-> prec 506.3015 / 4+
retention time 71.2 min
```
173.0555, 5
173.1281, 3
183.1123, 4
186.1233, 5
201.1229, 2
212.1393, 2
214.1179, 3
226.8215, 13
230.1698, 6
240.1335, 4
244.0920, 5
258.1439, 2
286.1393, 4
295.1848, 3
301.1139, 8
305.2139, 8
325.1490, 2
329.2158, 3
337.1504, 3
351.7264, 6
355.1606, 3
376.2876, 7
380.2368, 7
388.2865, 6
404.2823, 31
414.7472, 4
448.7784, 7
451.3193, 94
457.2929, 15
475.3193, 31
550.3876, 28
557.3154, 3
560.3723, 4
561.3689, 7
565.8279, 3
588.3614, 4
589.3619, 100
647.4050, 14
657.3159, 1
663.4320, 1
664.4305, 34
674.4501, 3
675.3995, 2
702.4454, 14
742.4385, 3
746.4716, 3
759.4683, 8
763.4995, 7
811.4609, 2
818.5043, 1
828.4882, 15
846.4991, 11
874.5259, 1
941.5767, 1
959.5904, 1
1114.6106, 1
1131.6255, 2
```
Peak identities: 451.3193 = y1+, 550.3876 = y2+, 664.4305 = y3+, 763.4995 = y4+, 404.2823 = b1+, 475.3193 = b2+, 589.3619 = b3+, 702.4454 = b4+, 759.4683 = b5+, 846.4991 = b6+, 959.5904 = b7+, 1131.6255 = b9+, 647.4050 = y3-NH3+, 746.4716 = y4-NH3+, 874.5259 = y5-NH3+, 742.4385 = b5-NH3+, 828.4882 = b6-H2O+, 941.5767 = b7-H2O+, 1114.6106 = b9-NH3+, 376.2876 = a1+, 561.3689 = a3+, 674.4501 = a4+, 818.5043 = a6+, 173.0555 = int GD, 173.1281 = int SL-CO, 183.1123 = int SL-H2O, 186.1233 = int VN-CO, 201.1229 = int SL, 214.1179 = int VN, 240.1335 = int LGS-H2O, 244.0920 = int DQ, 258.1439 = int LGS, 286.1393 = int LGD, 301.1139 = int GDQ, 305.2139 = whole tag
Assignment: (tmtpro)-VANLGSLGDQVNVK(tmtpro)
Confidence: 99%
Also possible: none
Mods: a TMTpro tag on the N-terminus and a TMTpro tag on K14
Theoretical neutral mass: 2021.1766 Da
Error: +0.1 ppm
Cleavages seen: 12 of 13
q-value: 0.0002
Precursor neutral mass: 2021.177 Da
Order not fixed by the main ion series: G8-D9

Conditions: Enzyme: trypsin. Analysis was carried out on Orbitrap Fusion Lumos.